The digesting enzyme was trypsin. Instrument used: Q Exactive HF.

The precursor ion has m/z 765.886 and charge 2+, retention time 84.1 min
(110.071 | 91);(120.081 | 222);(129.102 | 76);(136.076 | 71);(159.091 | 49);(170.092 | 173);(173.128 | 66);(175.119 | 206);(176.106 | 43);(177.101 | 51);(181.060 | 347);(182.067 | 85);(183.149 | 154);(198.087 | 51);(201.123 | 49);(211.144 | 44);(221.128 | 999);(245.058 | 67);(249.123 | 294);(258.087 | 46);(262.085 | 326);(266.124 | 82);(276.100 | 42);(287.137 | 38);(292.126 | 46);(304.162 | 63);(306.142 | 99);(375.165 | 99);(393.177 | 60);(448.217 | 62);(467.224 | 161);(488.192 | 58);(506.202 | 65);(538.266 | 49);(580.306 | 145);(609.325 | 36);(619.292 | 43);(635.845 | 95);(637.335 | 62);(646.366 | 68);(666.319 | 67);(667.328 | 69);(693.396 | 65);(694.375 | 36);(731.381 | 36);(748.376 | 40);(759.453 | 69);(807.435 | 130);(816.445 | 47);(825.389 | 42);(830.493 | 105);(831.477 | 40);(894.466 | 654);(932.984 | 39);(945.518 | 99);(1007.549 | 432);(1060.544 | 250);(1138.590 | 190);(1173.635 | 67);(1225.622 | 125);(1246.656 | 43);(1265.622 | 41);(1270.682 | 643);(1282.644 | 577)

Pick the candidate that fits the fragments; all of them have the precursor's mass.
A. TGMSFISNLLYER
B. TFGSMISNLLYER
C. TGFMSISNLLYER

Pick B, TFGSMISNLLYER.

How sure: confident
Assignments:
120.081: imm. F
136.076: imm. Y
173.128: IS-CO internal
175.119: y1
201.123: IS internal
221.128: a2
249.123: b2
276.100: GSM internal
287.137: y2-NH3
292.126: FGS internal
304.162: y2
306.142: b3
375.165: b4-H2O
393.177: b4
467.224: y3
506.202: b5-H2O
580.306: y4
619.292: b6-H2O
693.396: y5
807.435: y6
894.466: y7
1007.549: y8
1138.590: y9
1225.622: y10
1265.622: y11-NH3
1282.644: y11